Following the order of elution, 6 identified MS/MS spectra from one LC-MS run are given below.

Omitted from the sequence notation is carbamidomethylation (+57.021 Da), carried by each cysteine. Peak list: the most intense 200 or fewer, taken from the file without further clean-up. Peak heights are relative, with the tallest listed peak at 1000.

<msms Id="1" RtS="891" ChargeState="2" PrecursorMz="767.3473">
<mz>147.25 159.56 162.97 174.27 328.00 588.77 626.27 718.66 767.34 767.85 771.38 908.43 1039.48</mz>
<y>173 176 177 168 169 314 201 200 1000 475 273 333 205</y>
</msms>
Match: IEDHMHSVGHSER
How sure: highly likely, 90%
Matched peaks:
y10++: 588.77
parent++: 767.34
parent++ M+1: 767.85
y7+: 771.38
y8+: 908.43
y9+: 1039.48

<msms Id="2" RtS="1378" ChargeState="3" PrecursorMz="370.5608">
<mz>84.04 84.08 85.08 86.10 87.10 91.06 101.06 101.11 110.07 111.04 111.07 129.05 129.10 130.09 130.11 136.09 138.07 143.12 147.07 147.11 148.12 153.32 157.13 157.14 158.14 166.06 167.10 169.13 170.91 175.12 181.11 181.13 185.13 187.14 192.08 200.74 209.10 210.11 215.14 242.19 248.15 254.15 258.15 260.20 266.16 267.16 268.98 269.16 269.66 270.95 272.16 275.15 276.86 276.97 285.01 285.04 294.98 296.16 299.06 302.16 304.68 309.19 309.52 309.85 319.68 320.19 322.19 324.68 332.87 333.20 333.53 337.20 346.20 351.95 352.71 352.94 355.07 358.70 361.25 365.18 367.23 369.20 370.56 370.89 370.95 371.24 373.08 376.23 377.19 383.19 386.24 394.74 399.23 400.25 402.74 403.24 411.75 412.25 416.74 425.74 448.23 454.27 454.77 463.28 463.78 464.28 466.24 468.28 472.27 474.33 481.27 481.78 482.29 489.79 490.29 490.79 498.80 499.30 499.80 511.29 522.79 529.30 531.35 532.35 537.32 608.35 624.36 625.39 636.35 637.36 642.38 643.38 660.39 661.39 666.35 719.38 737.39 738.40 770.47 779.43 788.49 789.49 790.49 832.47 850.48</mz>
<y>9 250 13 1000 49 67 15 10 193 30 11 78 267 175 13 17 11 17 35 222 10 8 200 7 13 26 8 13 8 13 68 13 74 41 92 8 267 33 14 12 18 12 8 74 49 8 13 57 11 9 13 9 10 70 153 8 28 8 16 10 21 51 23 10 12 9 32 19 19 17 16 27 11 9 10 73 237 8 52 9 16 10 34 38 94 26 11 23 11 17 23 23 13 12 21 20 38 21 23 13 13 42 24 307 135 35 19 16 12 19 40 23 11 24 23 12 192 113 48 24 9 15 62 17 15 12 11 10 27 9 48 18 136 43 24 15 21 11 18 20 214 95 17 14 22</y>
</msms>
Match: LAHKEGLTLK
How sure: almost certain, 99%
Matched peaks:
imm E-H2O: 84.04
imm K-NH3: 84.08
imm K-NH3 M+1: 85.08
imm L/I: 86.10
imm L/I M+1: 87.10
imm K: 101.11
imm H: 110.07
imm H M+1: 111.07
y1-H2O+: 129.10
y1-NH3+: 130.09
y1-H2O+ M+1: 130.11
y1+: 147.11
y1+ M+1: 148.12
a2+: 157.13
a2+ M+1: 158.14
int. AH-CO: 181.11
y3++: 181.13
b2+: 185.13
int. LT-CO: 187.14
int. AH: 209.10
int. AH M+1: 210.11
int. LT: 215.14
y2-H2O+: 242.19
int. GLT-H2O: 254.15
y2+: 260.20
int. HK: 266.16
int. HK M+1: 267.16
int. GLT: 272.16
y8+++: 309.19
y8+++ M+1: 309.52
y8+++ M+2: 309.85
b3+: 322.19
y9+++: 332.87
y9+++ M+1: 333.20
y9+++ M+2: 333.53
int. AHK: 337.20
parent+++: 370.56
parent+++ M+1: 370.89
y7-NH3++: 386.24
y7++: 394.74
b8-H2O++: 416.74
b8++: 425.74
y8-H2O++: 454.27
y8-H2O++ M+1: 454.77
y8++: 463.28
y8++ M+1: 463.78
y8++ M+2: 464.28
int. AHKE: 466.24
y4+: 474.33
b9++: 482.29
y9-H2O++: 489.79
y9-H2O++ M+1: 490.29
y9-H2O++ M+2: 490.79
y9++: 498.80
y9++ M+1: 499.30
y9++ M+2: 499.80
y5+: 531.35
y5+ M+1: 532.35
b6+: 636.35
y6-H2O+: 642.38
y6-H2O+ M+1: 643.38
y6+: 660.39
y6+ M+1: 661.39
y7-H2O+: 770.47
y7+: 788.49
y7+ M+1: 789.49
y7+ M+2: 790.49
b8-H2O+: 832.47
b8+: 850.48

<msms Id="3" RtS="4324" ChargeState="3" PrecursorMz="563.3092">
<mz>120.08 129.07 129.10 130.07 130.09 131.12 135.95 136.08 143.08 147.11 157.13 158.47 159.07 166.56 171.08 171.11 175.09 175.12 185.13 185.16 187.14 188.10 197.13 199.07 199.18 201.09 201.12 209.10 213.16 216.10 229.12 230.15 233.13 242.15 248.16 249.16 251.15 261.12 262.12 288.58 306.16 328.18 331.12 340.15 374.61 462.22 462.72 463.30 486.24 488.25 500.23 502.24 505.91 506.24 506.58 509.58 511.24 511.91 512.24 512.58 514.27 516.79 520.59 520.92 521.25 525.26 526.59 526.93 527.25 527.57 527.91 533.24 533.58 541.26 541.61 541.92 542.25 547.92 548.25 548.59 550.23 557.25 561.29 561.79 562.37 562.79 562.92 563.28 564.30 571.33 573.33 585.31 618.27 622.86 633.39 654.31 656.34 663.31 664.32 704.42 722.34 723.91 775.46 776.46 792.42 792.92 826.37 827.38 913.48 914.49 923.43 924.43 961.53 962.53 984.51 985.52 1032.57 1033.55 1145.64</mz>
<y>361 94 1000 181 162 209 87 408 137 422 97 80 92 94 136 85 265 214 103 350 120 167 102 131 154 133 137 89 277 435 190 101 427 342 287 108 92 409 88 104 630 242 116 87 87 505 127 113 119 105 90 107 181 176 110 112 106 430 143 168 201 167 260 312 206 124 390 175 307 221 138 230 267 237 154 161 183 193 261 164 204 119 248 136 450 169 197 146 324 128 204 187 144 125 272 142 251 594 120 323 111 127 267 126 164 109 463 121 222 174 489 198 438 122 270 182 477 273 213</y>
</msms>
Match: NTDLVIAGEAAGSKLTK
How sure: highly likely, 90%
Matched peaks:
y1-H2O+: 129.10
y1-NH3+: 130.09
y1+: 147.11
a2+: 188.10
b2-NH3+: 199.07
b2+: 216.10
y2-H2O+: 230.15
int. IAG: 242.15
y2+: 248.16
int. DLV: 328.18
b3+: 331.12
y11++: 516.79
b5-H2O+: 525.26
y12++: 573.33
y13++: 622.86
y6+: 633.39
y7+: 704.42
y8+: 775.46
y8+ M+1: 776.46
y10+: 961.53
y10+ M+1: 962.53
b10+: 984.51
b10+ M+1: 985.52
y11+: 1032.57
y12+: 1145.64

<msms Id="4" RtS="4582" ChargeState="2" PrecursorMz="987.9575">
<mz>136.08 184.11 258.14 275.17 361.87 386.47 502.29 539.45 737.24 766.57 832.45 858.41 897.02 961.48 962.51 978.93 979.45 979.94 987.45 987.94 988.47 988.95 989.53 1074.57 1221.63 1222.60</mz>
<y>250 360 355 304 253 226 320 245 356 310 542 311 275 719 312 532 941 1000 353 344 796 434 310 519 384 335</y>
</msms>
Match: QMSYDEFLESKDVQQK
How sure: highly likely, 90%
Matched peaks:
imm Y: 136.08
y2-NH3+: 258.14
y2+: 275.17
y4+: 502.29
b6-NH3+: 737.24
y7+: 832.45
y14++: 858.41
y8+: 961.48
parent-H2O++: 978.93
parent-NH3++: 979.45
parent-NH3++ M+1: 979.94
y9+: 1074.57
y10+: 1221.63

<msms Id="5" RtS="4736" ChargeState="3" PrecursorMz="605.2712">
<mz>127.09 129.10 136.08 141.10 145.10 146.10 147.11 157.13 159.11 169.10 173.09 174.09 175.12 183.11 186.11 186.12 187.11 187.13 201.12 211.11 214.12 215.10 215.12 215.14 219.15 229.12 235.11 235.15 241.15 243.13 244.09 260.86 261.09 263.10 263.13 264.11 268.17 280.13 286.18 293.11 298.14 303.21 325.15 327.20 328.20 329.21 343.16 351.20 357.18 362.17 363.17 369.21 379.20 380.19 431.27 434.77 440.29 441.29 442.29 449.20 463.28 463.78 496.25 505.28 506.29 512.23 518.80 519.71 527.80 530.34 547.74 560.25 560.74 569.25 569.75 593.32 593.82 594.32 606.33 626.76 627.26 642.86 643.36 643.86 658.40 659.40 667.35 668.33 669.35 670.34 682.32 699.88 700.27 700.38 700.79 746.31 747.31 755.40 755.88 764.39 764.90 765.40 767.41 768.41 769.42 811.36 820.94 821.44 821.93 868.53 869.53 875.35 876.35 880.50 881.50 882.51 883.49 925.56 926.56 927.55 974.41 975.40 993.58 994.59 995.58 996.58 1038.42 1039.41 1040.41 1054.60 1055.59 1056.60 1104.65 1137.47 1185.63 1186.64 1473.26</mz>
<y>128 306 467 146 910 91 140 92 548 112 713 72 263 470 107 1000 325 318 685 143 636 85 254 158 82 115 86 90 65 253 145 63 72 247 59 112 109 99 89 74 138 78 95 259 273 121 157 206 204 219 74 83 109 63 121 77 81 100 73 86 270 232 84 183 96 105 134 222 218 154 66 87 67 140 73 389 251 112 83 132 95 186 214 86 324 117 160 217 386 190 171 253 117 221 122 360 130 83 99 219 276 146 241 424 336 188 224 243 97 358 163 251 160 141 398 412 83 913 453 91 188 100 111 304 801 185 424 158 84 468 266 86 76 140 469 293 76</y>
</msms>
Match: EVSVFDVYEGEHM(ox)EK
How sure: highly likely, 90%
Matched peaks:
y1-H2O+: 129.10
imm Y: 136.08
y1+: 147.11
a2+: 201.12
b2-H2O+: 211.11
b2+: 229.12
b3-H2O+: 298.14
y4-CH4SO+: 496.25
y8++: 519.71
y4+: 560.25
y9-NH3++: 560.74
y9++: 569.25
y9++ M+1: 569.75
y10++: 626.76
y10++ M+1: 627.26
y6-CH4SO+: 682.32
y6+: 746.31
y6+ M+1: 747.31
y7-CH4SO+: 811.36
y7+: 875.35
y7+ M+1: 876.35
y8-CH4SO+: 974.41
y8+: 1038.42
y9+: 1137.47

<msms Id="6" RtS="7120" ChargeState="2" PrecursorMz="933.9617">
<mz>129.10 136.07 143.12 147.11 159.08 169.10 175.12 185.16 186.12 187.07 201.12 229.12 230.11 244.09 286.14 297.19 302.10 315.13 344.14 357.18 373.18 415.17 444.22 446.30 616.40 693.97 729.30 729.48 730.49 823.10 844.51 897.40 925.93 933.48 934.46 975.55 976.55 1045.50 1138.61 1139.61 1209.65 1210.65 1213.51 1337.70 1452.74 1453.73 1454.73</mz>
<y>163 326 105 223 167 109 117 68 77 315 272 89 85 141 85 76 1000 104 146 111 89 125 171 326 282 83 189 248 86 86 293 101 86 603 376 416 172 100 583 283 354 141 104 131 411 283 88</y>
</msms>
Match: DADIDQAYMDIGISLVK
How sure: almost certain, 99%
Matched peaks:
y1-H2O+: 129.10
imm Y: 136.07
y1+: 147.11
a2+: 159.08
b2+: 187.07
int. IS: 201.12
int. DI: 229.12
int. DQ: 244.09
b3+: 302.10
int. DQA: 315.13
int. DID: 344.14
int. IDQ: 357.18
b4+: 415.17
y4+: 446.30
y6+: 616.40
b7+: 729.30
y7+: 729.48
y7+ M+1: 730.49
y8+: 844.51
y9+: 975.55
y9+ M+1: 976.55
y10+: 1138.61
y11+: 1209.65
y12+: 1337.70
y13+: 1452.74

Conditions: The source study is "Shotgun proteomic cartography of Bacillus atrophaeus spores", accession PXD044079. Sample source (organism): Bacillus atrophaeus ATCC 9372. Experimental condition: strain: ATCC 9372; material: spores; extract: SDS-PAGE single band, trypsin digest. Peptides were generated by digestion with trypsin. MS used: Q Exactive HF.